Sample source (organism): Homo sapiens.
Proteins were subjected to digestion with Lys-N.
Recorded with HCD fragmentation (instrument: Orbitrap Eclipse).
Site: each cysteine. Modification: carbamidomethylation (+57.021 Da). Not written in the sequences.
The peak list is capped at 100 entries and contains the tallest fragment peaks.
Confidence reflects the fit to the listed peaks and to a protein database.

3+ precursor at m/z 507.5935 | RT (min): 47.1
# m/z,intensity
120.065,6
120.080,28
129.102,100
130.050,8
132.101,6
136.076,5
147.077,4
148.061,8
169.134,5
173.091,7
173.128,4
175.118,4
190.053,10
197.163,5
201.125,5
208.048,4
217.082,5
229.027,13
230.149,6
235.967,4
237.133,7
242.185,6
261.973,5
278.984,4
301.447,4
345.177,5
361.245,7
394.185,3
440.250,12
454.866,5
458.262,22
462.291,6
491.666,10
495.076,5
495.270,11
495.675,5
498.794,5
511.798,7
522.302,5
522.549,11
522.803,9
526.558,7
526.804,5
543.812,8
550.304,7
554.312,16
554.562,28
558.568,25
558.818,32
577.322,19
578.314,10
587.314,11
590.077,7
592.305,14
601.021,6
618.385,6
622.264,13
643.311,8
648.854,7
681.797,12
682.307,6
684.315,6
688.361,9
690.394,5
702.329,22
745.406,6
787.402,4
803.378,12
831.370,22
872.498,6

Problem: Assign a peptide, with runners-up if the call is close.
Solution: KISEEDELDTKLT
Est. probability: 99%

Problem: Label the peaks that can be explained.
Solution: 120.065 y1; 242.185 b2; 361.245 y3; 440.250 b4-H2O; 458.262 b4; 462.291 y4; 577.322 y5; 684.315 b6-H2O; 690.394 y6; 702.329 b6; 803.378 a7; 831.370 b7

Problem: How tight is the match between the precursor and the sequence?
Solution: theoretical_mz=507.5945; error=-2.0 ppm.

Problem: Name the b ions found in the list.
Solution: b2, b4, b6 and b7.